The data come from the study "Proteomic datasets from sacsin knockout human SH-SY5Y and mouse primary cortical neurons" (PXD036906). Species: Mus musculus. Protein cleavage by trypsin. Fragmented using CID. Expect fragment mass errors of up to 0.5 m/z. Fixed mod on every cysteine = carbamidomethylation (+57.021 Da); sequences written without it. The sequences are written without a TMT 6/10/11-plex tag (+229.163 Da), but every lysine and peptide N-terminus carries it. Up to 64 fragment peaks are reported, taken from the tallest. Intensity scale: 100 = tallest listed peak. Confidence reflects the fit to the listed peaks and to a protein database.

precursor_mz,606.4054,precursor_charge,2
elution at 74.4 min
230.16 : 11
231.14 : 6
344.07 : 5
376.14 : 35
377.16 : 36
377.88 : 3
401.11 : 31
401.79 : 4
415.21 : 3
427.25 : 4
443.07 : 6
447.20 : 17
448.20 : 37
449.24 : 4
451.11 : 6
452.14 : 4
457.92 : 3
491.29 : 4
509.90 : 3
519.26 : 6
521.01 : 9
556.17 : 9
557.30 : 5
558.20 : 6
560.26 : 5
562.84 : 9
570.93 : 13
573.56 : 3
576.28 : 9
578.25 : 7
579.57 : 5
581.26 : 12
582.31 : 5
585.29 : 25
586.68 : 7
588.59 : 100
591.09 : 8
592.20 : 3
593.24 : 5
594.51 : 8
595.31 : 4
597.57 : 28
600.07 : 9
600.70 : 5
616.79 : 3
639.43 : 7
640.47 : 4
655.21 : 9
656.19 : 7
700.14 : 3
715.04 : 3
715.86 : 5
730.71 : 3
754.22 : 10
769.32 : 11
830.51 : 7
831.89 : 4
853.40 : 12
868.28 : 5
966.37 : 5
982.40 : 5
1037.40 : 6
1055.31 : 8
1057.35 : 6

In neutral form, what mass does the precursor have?
Neutral mass: 1210.796 Da; formula: (m/z − 1.00728) × 2.

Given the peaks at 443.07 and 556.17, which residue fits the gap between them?
The residue mass of leucine or isoleucine (L/I) is 113.08, which matches the gap of 113.10.

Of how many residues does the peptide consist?
Residue count: 9.

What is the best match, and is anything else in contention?
1. NVLVVVLAR, probability 99%

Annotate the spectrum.
344.07 is b1, 415.21 is a2, 443.07 is b2, 556.17 is b3, 655.21 is b4, 754.22 is b5, 769.32 is y7, 853.40 is b6

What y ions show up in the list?
y7.

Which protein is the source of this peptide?
Hemoglobin fetal subunit beta (P02081, Bos taurus), residues 107 to 115 (other genes whose proteins hold it: 1).

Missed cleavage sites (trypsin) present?
No.

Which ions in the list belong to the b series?
b1, b2, b3, b4, b5 and b6.